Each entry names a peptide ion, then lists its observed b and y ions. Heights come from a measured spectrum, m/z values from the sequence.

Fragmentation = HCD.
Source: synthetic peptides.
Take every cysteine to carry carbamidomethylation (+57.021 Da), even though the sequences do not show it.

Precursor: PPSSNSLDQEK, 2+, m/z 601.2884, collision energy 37
147.113 47 y1+
195.113 16 b2+
276.155 22 y2+
282.145 12 b3+
369.177 14 b4+
404.214 28 y3+
483.220 12 b5+
519.241 38 y4+
552.762 72 y10++
570.252 29 b6+
632.325 17 y5+
683.336 23 b7+
719.357 27 y6+
798.363 94 b8+
833.400 21 y7+
920.432 50 y8+
926.421 13 b9+
1007.464 100 y9+
1055.464 11 b10+
1104.517 80 y10+

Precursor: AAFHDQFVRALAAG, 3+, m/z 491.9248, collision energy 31
143.081 9 b2+
147.076 63 y2+
218.114 7 y3+
290.150 2 b3+
427.209 7 b4+
536.770 48 b9++
542.236 10 b5+
558.336 13 y6+
592.812 10 y11++
628.830 100 b11++
657.404 13 y7+
664.349 51 b12++
666.346 10 y12++
670.294 9 b6+
701.865 4 y13++
804.473 4 y8+
817.363 7 b7+
916.431 2 b8+
932.531 2 y9+
1047.558 6 y10+
1256.653 1 b11+

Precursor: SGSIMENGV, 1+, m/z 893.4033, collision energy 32
145.061 6 b2+
175.108 17 y2+
232.093 100 b3+
289.151 50 y3+
345.177 94 b4+
418.193 17 y4+
476.217 42 b5+
549.234 36 y5+
605.260 27 b6+
719.303 5 b7+
776.324 16 b8+

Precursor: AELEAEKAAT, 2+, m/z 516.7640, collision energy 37
120.066 19 y1+
191.103 3 y2+
201.087 100 b2+
314.171 20 b3+
390.235 20 y4+
443.214 10 b4+
514.251 3 b5+
519.277 8 y5+
590.314 24 y6+
719.357 13 y7+
771.388 1 b7+
832.441 5 y8+
842.425 5 b8+
913.463 1 b9+

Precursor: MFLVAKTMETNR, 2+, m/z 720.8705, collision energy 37
175.119 21 y1+
279.116 100 b2+
390.210 13 y3+
392.200 35 b3+
440.221 4 y7++
475.740 3 y8++
519.252 6 y4+
525.274 4 y9++
650.293 17 y5+
655.350 3 y11++
751.340 47 y6+
879.435 30 y7+
950.472 67 y8+
1049.541 35 y9+
1162.625 14 y10+
1309.693 2 y11+

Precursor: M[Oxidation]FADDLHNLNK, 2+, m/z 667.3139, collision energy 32
147.113 27 y1+
261.156 57 y2+
295.111 73 b2+
313.174 2 y5++
366.148 52 b3+
369.716 2 y6++
374.240 19 y3+
423.676 2 b7++
427.230 3 y7++
480.698 8 b8++
484.743 5 y8++
488.283 61 y4+
520.262 18 y9++
537.240 2 b9++
593.796 12 y10++
596.202 12 b5+
625.342 57 y5+
709.286 9 b6+
738.426 36 y6+
846.345 10 b7+
853.453 28 y7+
960.388 10 b8+
968.480 60 y8+
1039.517 100 y9+
1073.472 9 b9+
1186.585 18 y10+

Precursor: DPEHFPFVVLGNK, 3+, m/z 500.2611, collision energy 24
147.113 3 y1+
216.134 4 y4++
261.156 3 y2+
265.668 22 y5++
313.632 2 b5++
315.203 5 y6++
318.177 49 y3+
362.158 15 b6++
431.261 78 y4+
435.693 22 b7++
437.263 8 y8++
479.188 5 b4+
485.227 35 b8++
530.330 100 y5+
534.761 12 b9++
579.327 1 y10++
626.257 31 b5+
629.398 38 y6+
643.848 3 y11++
723.310 7 b6+
776.466 6 y7+
870.378 58 b7+
873.519 3 y8+
969.446 37 b8+
1068.515 10 b9+

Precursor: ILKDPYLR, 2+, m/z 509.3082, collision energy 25
175.119 4 y1+
227.175 28 b2+
355.270 6 b3+
396.224 96 y6++
451.266 1 y3+
452.766 51 y7++
470.297 37 b4+
548.319 100 y4+
663.346 57 y5+
791.441 84 y6+
843.497 2 b7+
904.525 11 y7+

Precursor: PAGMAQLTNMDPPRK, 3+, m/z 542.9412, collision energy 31
147.113 6 y1+
169.097 9 b2+
226.119 7 b3+
249.163 46 y4++
303.214 2 y2+
357.159 5 b4+
372.197 2 y6++
400.267 10 y3+
428.196 7 b5+
429.219 3 y7++
479.742 2 y8++
497.319 100 y4+
536.284 1 y9++
556.255 25 b6+
600.314 1 y10++
612.346 7 y5+
635.832 2 y11++
669.339 10 b7+
701.352 1 y12++
729.863 3 y13++
743.387 5 y6+
765.382 3 y14++
770.387 3 b8+
857.430 11 y7+
884.429 4 b9+
958.477 6 y8+
1071.562 3 y9+
1130.497 4 b11+

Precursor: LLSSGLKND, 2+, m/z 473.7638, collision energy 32
134.045 3 y1+
227.175 43 b2+
248.088 9 y2+
314.207 4 b3+
376.183 47 y3+
417.222 3 y8++
458.261 4 b5+
489.267 7 y4+
546.288 19 y5+
633.320 21 y6+
720.352 100 y7+
833.436 18 y8+

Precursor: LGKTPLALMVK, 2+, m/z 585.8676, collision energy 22
147.113 11 y1+
171.113 2 b2+
246.181 8 y2+
299.208 38 b3+
377.222 7 y3+
397.760 1 b8++
400.255 71 b4+
436.767 1 y8++
463.281 4 b9++
490.306 4 y4+
500.815 41 y9++
512.815 3 b10++
529.326 36 y10++
561.343 4 y5+
610.392 2 b6+
674.427 2 y6+
681.429 2 b7+
771.480 100 y7+
794.513 5 b8+
872.527 53 y8+
925.554 6 b9+
1000.622 2 y9+
1024.622 9 b10+
1057.644 3 y10+